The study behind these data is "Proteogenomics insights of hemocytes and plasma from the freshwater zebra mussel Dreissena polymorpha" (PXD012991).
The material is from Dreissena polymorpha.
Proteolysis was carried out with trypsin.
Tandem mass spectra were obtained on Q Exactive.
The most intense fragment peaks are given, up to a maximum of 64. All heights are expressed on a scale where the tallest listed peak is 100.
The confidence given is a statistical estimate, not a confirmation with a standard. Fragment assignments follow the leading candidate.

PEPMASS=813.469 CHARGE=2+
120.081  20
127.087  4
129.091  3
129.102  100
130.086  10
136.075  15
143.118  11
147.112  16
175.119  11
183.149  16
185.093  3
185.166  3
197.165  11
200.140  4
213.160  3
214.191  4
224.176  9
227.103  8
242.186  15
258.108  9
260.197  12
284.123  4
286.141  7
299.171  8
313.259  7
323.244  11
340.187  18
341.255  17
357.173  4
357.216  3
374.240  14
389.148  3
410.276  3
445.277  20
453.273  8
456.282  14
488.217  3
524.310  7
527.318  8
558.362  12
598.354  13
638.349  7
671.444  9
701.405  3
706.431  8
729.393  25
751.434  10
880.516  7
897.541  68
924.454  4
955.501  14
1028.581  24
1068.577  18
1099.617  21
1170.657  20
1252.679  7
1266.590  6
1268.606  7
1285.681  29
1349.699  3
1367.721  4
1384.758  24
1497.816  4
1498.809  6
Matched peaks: {"y1": 147.112, "y2": 260.197, "y3": 374.240, "y4": 445.277, "y5": 558.362, "y6": 671.444, "y8": 897.541, "y9": 1028.581, "y10": 1099.617, "y11": 1170.657, "y12": 1285.681, "y13": 1384.758, "b2": 242.186, "b3": 341.255, "b4": 456.282, "b5": 527.318, "b6": 598.354, "b7": 729.393, "b9": 955.501, "b10": 1068.577, "y1-H2O": 129.102, "y1-NH3": 130.086, "y3-NH3": 357.216, "y8-NH3": 880.516, "y13-NH3": 1367.721, "b2-H2O": 224.176, "b3-H2O": 323.244, "a2": 214.191, "a3": 313.259, "a7": 701.405, "internal LV-CO": 185.166, "internal LV": 213.160, "internal PE": 227.103, "internal DAA": 258.108, "internal VDA": 286.141, "internal LAN": 299.171, "internal PEL": 340.187, "internal DAAM": 389.148, "internal PELL": 453.273, "internal PELLA": 524.310, "internal PELLAN": 638.349}
Suggested sequence: KLVDAAMPELLANIK
How sure: 0.99
Backbone bonds with an ion: 12 of 14 | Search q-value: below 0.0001 | Taxon: Dreissena polymorpha | Precursor neutral mass: 1624.923 Da